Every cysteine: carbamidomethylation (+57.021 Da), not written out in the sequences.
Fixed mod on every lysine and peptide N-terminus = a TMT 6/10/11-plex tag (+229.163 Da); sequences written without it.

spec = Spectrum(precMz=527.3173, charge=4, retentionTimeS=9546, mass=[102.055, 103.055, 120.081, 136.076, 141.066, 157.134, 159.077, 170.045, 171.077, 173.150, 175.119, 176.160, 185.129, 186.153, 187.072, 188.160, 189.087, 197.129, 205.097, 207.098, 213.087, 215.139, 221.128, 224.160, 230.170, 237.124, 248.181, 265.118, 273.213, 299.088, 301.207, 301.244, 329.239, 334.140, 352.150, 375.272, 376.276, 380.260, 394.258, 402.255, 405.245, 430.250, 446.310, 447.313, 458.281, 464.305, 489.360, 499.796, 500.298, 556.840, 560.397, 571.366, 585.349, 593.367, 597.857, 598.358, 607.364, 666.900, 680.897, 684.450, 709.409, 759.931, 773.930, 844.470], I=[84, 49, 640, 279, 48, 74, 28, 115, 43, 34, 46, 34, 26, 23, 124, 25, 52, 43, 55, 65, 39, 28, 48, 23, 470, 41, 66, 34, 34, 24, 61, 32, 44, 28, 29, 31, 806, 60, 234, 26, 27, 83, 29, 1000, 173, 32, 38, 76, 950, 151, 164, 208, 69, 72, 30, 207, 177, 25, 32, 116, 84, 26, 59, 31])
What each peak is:
* 102.055 = imm E
* 120.081 = imm F
* 157.134 = LA-CO internal
* 159.077 = GE-CO internal
* 185.129 = LA internal
* 187.072 = GE internal
* 197.129 = LT-H2O internal
* 205.097 = FG internal
* 213.087 = PD internal
* 215.139 = LT internal
* 224.160 = y2++
* 230.170 = whole tag
* 273.213 = a1
* 301.207 = b1
* 334.140 = FGE internal
* 376.276 = y1
* 394.258 = b3++
* 402.255 = a2
* 430.250 = b2
* 447.313 = y2
* 500.298 = b5++
* 556.840 = b6++
* 560.397 = y3
* 598.358 = b7-H2O++
* 607.364 = b7++
* 680.897 = b8++
* 709.409 = b9++
* 773.930 = b10++
Interpretation: AEKPDLTFGELAK
Match confidence: 99%
Elemental formula: C88[13C]12H163N18[15N]3O27; Intensity explained: 72%; Backbone bonds with an ion: 11 of 12; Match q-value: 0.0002; Protein match: HMG box domain-containing protein (EMIHUDRAFT_208774, R1DZR0); Residues: 37-49; Observed mass: 2105.240 Da; Order taken from the database: P4-D5

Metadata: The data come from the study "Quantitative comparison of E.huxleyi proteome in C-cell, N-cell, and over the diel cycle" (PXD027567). The material is from Emiliania huxleyi. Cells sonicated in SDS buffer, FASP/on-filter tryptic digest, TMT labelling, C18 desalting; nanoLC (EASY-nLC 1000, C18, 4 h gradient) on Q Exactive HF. enzyme=trypsin. Spectra were recorded on Q Exactive HF using HCD fragmentation.